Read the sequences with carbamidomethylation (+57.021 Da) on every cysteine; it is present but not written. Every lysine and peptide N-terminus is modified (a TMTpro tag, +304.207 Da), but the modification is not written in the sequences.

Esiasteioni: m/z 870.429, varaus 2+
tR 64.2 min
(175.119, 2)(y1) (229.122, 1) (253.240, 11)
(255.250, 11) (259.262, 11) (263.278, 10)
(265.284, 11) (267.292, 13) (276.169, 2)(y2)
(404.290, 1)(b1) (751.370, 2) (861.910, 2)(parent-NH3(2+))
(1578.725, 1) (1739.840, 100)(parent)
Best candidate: VVCEATQCPDTR 70%; or something else 30%
Neutral mass: 1738.843 Da

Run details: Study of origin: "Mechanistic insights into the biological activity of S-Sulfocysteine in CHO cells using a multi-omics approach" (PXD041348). The sample was taken from Cricetulus griseus. The sample: run type: fraction series; strain: CHO-K1 GS; material: cells; extract: tryptic peptides, high pH reversed-phase fraction; fraction: fraction 1. Protease used: trypsin. What were the spectra measured on? timsTOF Pro.